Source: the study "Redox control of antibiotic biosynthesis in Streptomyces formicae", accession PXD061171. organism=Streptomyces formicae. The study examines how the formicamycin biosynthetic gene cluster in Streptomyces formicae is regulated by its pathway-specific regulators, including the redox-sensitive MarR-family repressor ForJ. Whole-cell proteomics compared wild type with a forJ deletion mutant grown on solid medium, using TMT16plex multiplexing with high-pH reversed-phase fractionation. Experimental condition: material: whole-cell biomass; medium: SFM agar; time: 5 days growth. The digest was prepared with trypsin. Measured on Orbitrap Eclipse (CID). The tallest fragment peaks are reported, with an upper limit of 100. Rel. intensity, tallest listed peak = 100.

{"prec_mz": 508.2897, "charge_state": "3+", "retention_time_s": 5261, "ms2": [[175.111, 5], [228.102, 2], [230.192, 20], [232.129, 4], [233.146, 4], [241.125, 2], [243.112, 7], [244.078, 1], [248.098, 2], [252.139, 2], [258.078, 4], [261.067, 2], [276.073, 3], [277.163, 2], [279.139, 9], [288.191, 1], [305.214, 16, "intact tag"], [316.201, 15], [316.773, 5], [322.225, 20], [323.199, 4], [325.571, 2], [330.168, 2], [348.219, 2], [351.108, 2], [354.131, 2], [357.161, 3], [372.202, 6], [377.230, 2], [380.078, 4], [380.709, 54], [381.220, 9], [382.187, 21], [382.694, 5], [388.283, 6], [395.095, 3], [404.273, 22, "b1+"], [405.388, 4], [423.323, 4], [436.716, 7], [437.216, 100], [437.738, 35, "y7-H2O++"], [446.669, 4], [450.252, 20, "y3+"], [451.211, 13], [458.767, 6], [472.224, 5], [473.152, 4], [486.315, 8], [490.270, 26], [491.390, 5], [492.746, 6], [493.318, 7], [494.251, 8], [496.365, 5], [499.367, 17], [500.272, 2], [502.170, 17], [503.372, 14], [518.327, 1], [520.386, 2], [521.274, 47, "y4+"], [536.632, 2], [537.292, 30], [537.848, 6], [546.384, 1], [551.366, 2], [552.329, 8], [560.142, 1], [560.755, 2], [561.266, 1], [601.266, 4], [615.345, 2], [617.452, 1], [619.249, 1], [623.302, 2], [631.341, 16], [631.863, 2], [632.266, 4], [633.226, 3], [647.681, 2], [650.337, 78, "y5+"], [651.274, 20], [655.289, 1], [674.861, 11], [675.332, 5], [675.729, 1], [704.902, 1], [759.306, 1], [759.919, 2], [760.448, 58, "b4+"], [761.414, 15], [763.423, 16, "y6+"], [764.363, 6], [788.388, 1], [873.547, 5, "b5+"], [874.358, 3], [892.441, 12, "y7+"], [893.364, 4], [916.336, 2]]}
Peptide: [TMTpro]-VVQELEAQFR
Conf.: 99%
PTMs: a TMTpro tag on the N-terminus; Elemental formula: C62[13C]7H112N16[15N]2O20; Calculated monoisotopic mass: 1521.8476 Da; Mass error: -0.2 ppm; Explained intensity: 32%; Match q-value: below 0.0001; Species: Streptomyces formicae; Observed mass: 1521.847 Da; Stretches of unproven order: V2-Q3, Q8-R10